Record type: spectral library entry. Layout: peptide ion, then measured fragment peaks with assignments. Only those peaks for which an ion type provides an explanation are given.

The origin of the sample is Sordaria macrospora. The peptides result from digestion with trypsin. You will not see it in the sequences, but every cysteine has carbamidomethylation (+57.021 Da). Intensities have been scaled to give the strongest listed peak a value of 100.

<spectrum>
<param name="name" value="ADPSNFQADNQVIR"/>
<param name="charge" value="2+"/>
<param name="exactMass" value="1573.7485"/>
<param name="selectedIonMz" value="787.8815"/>
<mz>120.0808 157.0973 159.0761 167.0811 175.1190 185.0920 187.0709 202.0819 234.1223 262.1193 276.1351 281.1240 284.1245 288.2027 299.1346 300.1195 353.1454 371.1555 387.2722 429.1732 446.2030 467.1867 468.1723 485.1992 515.3324 574.2621 615.2390 629.3737 632.2682 645.3002 685.8424 686.3360 694.8492 743.2914 744.3991 760.3271 798.4083 814.3290 815.4369 831.3599 925.4793 926.4641 943.4942 1073.5300 1090.5579 1204.6064 1273.6401 1274.6042 1291.6365</mz>
<intensity>1.7 8.7 1.3 4.3 18.5 16.2 3.8 3.5 2.9 1.7 1.1 13.2 1.2 12.2 22.6 2.1 1.1 1.4 8.2 2.0 14.2 3.0 3.7 4.2 6.6 9.1 3.7 34.4 13.3 2.2 3.7 12.4 47.4 5.0 34.5 7.1 1.5 1.1 91.4 1.1 7.8 12.4 100.0 1.8 69.9 47.7 2.0 5.9 27.1</intensity>
<ion>"F immonium" "internal-PS-CO" "a(2)" "internal-PS-H2O" "y(1)" "internal-PS" "b(2)" "internal-SN" "internal-NF-CO" "internal-NF" "internal-FQ" "internal-PSN-H2O" "b(3)" "y(2)" "internal-PSN" "internal-DPS" "b(4)-H2O" "b(4)" "y(3)" "internal-QADN" "internal-PSNF" "b(5)-H2O" "b(5)-NH3" "b(5)" "y(4)" "internal-PSNFQ" "b(6)-NH3" "y(5)" "b(6)" "internal-PSNFQA" "y(12)-H2O^2+" "y(12)-NH3^2+" "y(12)^2+" "b(7)-NH3" "y(6)" "b(7)" "y(7)-NH3" "b(8)-NH3" "y(7)" "b(8)" "y(8)-H2O" "y(8)-NH3" "y(8)" "y(9)-NH3" "y(9)" "y(10)" "y(11)-H2O" "y(11)-NH3" "y(11)"</ion>
</spectrum>
Match confidence: secure

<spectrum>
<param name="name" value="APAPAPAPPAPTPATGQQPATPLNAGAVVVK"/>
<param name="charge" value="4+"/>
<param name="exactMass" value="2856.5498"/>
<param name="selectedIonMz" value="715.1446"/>
<mz>199.1074 211.1450 240.1343 246.1811 252.1332 266.1495 270.1449 287.1339 299.1699 325.1879 327.1651 337.1866 345.2485 380.2310 408.2226 434.2394 444.3133 455.2271 464.2507 505.2768 524.2794 534.8223 572.3712 576.3126 583.2792 609.8615 643.4143 673.3678 757.4534 841.4554 870.5453 967.5945 1021.5350 1039.5527 1068.6340 1218.7062 1236.7344</mz>
<intensity>3.9 2.2 7.1 4.2 4.7 10.0 17.1 3.6 2.4 4.2 2.5 24.2 2.4 2.4 14.5 3.3 2.0 5.5 4.6 6.2 3.5 2.6 12.8 46.1 19.9 3.0 4.9 5.4 28.0 68.5 3.6 100.0 4.2 36.2 17.5 8.4 23.1</intensity>
<ion>"internal-PT" "internal-PL" "b(3)" "y(2)" "internal-APT-H2O" "internal-PAP" "internal-APT" "internal-TGQ" "internal-LNA" "internal-PLN" "internal-PATG" "b(4)" "y(3)" "a(5)" "b(5)" "internal-PAPAP" "y(4)" "internal-PATGQ" "internal-PPAPT" "b(6)" "internal-PLNAGA" "y(11)^2+" "y(6)" "b(7)" "internal-PATGQQ" "y(13)-H2O^2+" "y(7)" "b(8)" "y(8)" "b(10)" "y(9)" "y(10)" "b(12)-H2O" "b(12)" "y(11)" "y(13)-H2O" "y(13)"</ion>
</spectrum>
Match confidence: secure

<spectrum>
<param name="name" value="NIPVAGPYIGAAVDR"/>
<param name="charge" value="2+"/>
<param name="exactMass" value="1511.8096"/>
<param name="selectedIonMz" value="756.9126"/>
<mz>136.0755 169.1333 175.1189 197.1282 200.1390 226.1190 228.1341 268.1652 290.1471 297.1932 325.1863 460.2518 481.2586 495.2924 502.2681 531.2891 588.3091 643.3481 701.3954 864.4575 961.5093 1018.5292 1089.5671 1188.6383 1285.6880</mz>
<intensity>15.0 49.7 10.0 31.9 48.6 1.4 10.2 24.4 1.0 1.2 15.4 3.2 1.6 1.5 2.8 2.9 31.0 32.5 8.5 5.0 49.1 71.2 100.0 13.9 74.2</intensity>
<ion>"Y immonium" "internal-PV-CO" "y(1)" "internal-PV" "a(2)" "internal-AGP" "b(2)" "internal-PVA" "y(2)" "a(3)" "b(3)" "y(4)" "y(9)^2+" "b(5)" "internal-PYIGA" "y(5)" "y(6)" "y(13)^2+" "y(7)" "y(8)" "y(9)" "y(10)" "y(11)" "y(12)" "y(13)"</ion>
</spectrum>
Match confidence: secure

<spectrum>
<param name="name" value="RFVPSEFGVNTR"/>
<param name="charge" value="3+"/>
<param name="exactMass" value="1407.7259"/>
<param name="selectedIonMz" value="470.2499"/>
<mz>120.0809 129.1022 157.0972 157.1098 167.0817 175.1191 177.1017 185.0912 205.0973 259.1398 276.1675 296.1237 304.1758 314.1353 338.1820 347.1880 349.6857 373.1832 375.2501 390.2099 403.2454 489.2760 528.2875 529.2764 546.2996 559.3361 569.3209 587.3303 688.3759 693.3683 698.3604 699.3508 716.3713 804.3994 822.4034 891.4291 892.4662 909.4400 920.4603</mz>
<intensity>83.4 9.4 2.7 1.5 4.3 10.3 1.6 1.4 3.5 1.6 4.9 2.4 5.6 1.5 1.2 1.9 1.2 6.7 12.8 27.6 48.0 21.4 1.4 3.9 100.0 5.2 26.1 15.2 30.3 44.3 6.5 2.0 79.2 5.2 7.1 1.4 1.3 4.5 12.8</intensity>
<ion>"F immonium" "internal-GV-CO" "internal-GV" "y(1)-H2O" "internal-PS-H2O" "y(1)" "internal-FG-CO" "internal-PS" "internal-FG" "y(2)-NH3" "y(2)" "internal-PSE-H2O" "b(2)" "internal-PSE" "y(6)-H2O^2+" "y(6)^2+" "b(6)-H2O^2+" "y(3)-NH3" "a(3)" "y(3)" "b(3)" "y(4)" "y(5)-H2O" "y(5)-NH3" "y(5)" "a(5)" "b(5)-H2O" "b(5)" "a(6)" "y(6)" "b(6)-H2O" "b(6)-NH3" "b(6)" "y(7)-H2O" "y(7)" "y(8)-H2O" "a(8)" "y(8)" "b(8)"</ion>
</spectrum>
Match confidence: secure

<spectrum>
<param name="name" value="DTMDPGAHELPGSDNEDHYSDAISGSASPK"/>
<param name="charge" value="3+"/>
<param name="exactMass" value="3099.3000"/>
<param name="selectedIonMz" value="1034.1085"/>
<mz>217.0818 226.1547 244.1653 330.1118 331.1974 362.1832 380.1953 402.2332 463.1483 492.2211 510.2553 546.2884 605.3036 633.3192 688.2566 746.3990 797.3262 817.4424 825.3188 932.4577 954.3594 1019.5010 1067.4459 1073.9727 1182.5657 1319.5925 1319.6257 1434.6331 1666.6498 1677.7277 1781.6882 2016.8562 2033.8513 2081.7996 2395.9985 2753.0898</mz>
<intensity>6.6 7.6 40.9 3.6 14.1 3.7 3.1 2.6 7.2 17.2 5.0 7.3 34.0 16.7 10.9 6.3 3.3 17.2 13.9 7.1 16.8 45.1 35.0 3.1 19.0 12.0 16.4 7.9 3.9 12.5 3.6 18.0 100.0 8.4 10.8 5.1</intensity>
<ion>"b(2)" "y(2)-H2O" "y(2)" "b(3)-H2O" "y(3)" "internal-HEL-H2O" "internal-HEL" "y(4)" "b(4)" "internal-PGAHE" "y(11)^2+" "y(6)" "internal-PGAHEL" "y(7)" "b(7)" "y(8)" "a(8)" "y(9)" "b(8)" "y(10)" "b(9)" "y(11)" "b(10)" "y(21)^2+" "y(12)" "y(26)^2+" "y(13)" "y(14)" "b(16)" "y(16)" "b(17)" "y(20)-NH3" "y(20)" "b(19)" "y(23)-NH3" "b(27)-NH3"</ion>
</spectrum>
Match confidence: secure